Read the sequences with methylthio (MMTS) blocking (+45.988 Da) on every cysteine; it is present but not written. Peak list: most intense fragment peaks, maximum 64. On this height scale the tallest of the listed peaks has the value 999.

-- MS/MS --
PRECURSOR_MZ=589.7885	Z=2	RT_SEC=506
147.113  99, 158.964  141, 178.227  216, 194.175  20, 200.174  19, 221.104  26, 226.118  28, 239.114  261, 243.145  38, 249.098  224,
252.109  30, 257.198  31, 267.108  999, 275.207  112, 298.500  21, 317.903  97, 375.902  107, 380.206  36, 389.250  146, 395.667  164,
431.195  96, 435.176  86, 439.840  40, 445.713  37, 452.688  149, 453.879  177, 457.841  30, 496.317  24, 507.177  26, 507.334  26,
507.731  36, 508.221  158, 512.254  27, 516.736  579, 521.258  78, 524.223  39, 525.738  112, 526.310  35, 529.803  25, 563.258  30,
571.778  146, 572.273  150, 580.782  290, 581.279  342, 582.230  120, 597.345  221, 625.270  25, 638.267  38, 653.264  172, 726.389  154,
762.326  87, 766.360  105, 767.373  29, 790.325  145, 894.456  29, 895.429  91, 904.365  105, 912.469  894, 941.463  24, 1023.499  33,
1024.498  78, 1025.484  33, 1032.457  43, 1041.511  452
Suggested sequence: HEWEAHNKK
Conf.: 99%
Other possibilities: -
Mods: none
Precursor mass error: -0.3 ppm
Bond coverage: 8 of 8
Protein: Spectrin beta chain, non-erythrocytic 1 (Sptbn1, Q62261)
Residues the ladder does not order: none
Fragment assignments:
ion	m/z
y1	147.113
a2	239.114
int. NK	243.145
b2-H2O	249.098
int. HN	252.109
y2-H2O	257.198
b2	267.108
y2	275.207
int. HNK	380.206
y3	389.250
b6^2	395.667
b3-H2O	435.176
b7^2	452.688
b8-H2O^2	507.731
b8-NH3^2	508.221
y8-H2O^2	512.254
b8^2	516.736
y8^2	521.258
int. WEAH	524.223
y4	526.310
p-H2O^2	580.782
p-NH3^2	581.279
b4	582.230
y5	597.345
a5	625.270
b5	653.264
y6	726.389
a6	762.326
b6	790.325
y7-H2O	894.456
b7	904.365
y7	912.469
y8-H2O	1023.499
b8	1032.457
y8	1041.511

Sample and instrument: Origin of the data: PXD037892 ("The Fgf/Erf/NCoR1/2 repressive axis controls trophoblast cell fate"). The sample was prepared from Mus musculus. Sample conditions: strain: TSGFP trophoblast stem cell line; material: trophoblast stem cells; genotype: Tbl1x-3xFlag overexpression; treatment: PD0325901; dose: 3 µM; extract: anti-FLAG co-immunoprecipitation of nuclear extract, on-bead digest; method: Orbitrap Fusion Lumos. Proteolysis: trypsin. How were the ions fragmented? By HCD.